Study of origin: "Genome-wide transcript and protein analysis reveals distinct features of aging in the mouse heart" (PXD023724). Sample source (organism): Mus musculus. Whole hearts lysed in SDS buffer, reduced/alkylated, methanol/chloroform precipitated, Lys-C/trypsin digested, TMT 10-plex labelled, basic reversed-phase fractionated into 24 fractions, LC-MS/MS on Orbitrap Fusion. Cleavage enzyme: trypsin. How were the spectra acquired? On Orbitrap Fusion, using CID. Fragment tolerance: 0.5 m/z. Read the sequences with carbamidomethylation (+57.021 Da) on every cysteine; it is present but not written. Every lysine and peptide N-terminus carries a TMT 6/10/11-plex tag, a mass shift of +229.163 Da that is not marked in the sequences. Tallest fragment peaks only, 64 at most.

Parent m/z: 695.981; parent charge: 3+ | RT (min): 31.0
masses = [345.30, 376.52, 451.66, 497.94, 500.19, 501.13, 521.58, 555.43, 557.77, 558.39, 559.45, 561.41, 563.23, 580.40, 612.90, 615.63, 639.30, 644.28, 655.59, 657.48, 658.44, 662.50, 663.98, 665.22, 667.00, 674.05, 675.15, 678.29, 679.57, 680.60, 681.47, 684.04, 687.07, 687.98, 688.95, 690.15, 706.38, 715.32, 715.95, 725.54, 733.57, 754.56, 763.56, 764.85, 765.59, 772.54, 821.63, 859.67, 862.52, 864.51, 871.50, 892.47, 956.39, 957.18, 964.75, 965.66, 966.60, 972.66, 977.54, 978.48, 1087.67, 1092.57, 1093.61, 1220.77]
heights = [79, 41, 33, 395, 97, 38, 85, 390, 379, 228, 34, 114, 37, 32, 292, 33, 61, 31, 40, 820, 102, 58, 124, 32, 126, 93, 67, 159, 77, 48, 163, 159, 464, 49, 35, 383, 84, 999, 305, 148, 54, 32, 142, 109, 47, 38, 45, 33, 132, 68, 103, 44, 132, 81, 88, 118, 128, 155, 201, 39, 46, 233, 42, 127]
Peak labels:
mz,ion
345.30,b1
555.43,y10 2+
557.77,b8 2+
558.39,y5
559.45,y5 M+1
561.41,b3
612.90,y11 2+
657.48,y6
658.44,y6 M+1
662.50,b4
690.15,prec-H2O 3+
706.38,b11-H2O 2+
715.32,b11 2+
733.57,b5
763.56,y14 2+
764.85,b12 2+
772.54,y7
859.67,y8
862.52,b6
871.50,y16 2+
892.47,b15 2+
956.39,b16 2+
972.66,y9
977.54,b7
978.48,b7 M+1
1092.57,y10-NH3
1093.61,y10-NH3 M+1
Match: DSETAEDDISDVPGTQR with a sodium ion in place of a proton (+21.982 Da) (unlocalised)
Est. probability: 90%
Precursor neutral mass: 2084.921 Da